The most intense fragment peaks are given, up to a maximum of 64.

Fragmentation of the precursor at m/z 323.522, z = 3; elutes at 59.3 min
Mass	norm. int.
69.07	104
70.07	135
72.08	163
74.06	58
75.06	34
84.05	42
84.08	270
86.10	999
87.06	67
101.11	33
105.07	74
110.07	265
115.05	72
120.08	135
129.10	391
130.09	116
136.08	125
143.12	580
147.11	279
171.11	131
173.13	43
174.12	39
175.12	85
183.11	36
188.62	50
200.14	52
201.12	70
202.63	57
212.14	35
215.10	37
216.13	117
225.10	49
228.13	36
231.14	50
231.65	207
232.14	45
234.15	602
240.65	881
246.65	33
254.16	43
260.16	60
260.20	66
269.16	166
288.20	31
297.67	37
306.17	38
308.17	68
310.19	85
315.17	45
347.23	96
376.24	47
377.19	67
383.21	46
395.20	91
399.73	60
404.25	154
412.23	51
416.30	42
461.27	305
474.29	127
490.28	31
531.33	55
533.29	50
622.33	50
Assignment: GIHSIGGISK (prob. 99%)
Mods: none
Chemical formula: C42H73N13O13
Intensity explained: 63%
Backbone bonds with an ion: 8 of 9
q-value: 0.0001
Order not fixed by the main ion series: G1-I2
Explained peaks:
- 74.06: y1++
- 84.08: imm(K-NH3)
- 86.10: imm(L/I)
- 87.06: int(GG-CO)
- 101.11: imm(K)
- 110.07: imm(H)
- 115.05: int(GG)
- 129.10: y1-H2O
- 130.09: y1-NH3
- 143.12: a2
- 147.11: y1
- 171.11: b2
- 173.13: int(SI-CO)
- 174.12: y3++
- 183.11: int(SI-H2O)
- 201.12: int(SI)
- 202.63: y4++
- 216.13: y2-H2O
- 225.10: int(HS)
- 228.13: int(IGG)
- 231.14: y5++
- 234.15: y2
- 308.17: b3
- 315.17: int(SIGG)
- 347.23: y3
- 377.19: b4-H2O
- 395.20: b4
- 399.73: y8++
- 404.25: y4
- 461.27: y5
- 490.28: b5-H2O
- 622.33: b7

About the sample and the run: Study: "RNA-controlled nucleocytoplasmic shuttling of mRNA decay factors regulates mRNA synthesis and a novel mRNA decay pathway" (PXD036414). Origin (species): Saccharomyces cerevisiae. The sample: treatment: anti-FLAG pull-down (bait Xrn1-FLAG); extract: SDS-PAGE in-gel tryptic digest. Protease: trypsin. Instrument: Q Exactive, HCD.